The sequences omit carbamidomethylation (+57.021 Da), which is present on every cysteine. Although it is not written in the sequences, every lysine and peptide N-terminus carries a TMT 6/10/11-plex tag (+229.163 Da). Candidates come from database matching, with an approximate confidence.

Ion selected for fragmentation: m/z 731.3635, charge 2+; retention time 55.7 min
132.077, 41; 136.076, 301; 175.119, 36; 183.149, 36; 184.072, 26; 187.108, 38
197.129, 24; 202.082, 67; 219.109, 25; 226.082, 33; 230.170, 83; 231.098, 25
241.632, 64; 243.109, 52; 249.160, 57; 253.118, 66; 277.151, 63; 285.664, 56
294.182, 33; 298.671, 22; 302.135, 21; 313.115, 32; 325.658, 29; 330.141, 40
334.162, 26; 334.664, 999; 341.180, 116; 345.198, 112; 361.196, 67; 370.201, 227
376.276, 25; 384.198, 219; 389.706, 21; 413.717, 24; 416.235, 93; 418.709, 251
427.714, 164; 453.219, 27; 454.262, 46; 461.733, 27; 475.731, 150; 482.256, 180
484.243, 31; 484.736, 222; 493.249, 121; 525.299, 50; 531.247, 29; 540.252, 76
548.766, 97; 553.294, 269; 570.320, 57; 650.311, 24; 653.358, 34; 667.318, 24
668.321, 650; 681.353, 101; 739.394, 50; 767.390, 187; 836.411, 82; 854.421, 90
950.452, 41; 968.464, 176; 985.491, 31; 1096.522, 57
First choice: DHADVSNQLYA
Confidence in the match: firm
Monoisotopic mass: 1460.7099 Da
Mass error: +1.8 ppm
Share of listed intensity explained: 59%
Cleavages seen: 9 of 10
Protein: V-type proton ATPase subunit B, brain isoform (Atp6v1b2, P62814)
Position in protein: 414-424
Taxon: Mus musculus
Termini: one end was not made by the enzyme
Fragment annotation: 136.076 is Y immonium | 184.072 is int. SN-18 | 187.108 is int. VS | 202.082 is int. SN | 230.170 is intact tag | 243.109 is int. NQ | 253.118 is y2 | 302.135 is int. DVS | 330.141 is int. SNQ | 345.198 is b1 | 384.198 is b5^2 | 418.709 is b6-18^2 | 427.714 is b6^2 | 454.262 is a2 | 475.731 is b7-18^2 | 482.256 is b2 | 484.736 is b7^2 | 525.299 is a3 | 540.252 is b8-17^2 | 548.766 is b8^2 | 553.294 is b3 | 650.311 is b4-18 | 668.321 is b4 | 739.394 is a5 | 767.390 is b5 | 836.411 is b6-18 | 854.421 is b6 | 950.452 is b7-18 | 968.464 is b7 | 1096.522 is b8

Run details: Taxon: Mus musculus. Experimental condition: material: spinal cord, Triton X-100 insoluble fraction; extract: 0.5% Triton X-100 insoluble fraction. The digesting enzyme was trypsin. Analysis was carried out on Orbitrap Fusion Lumos.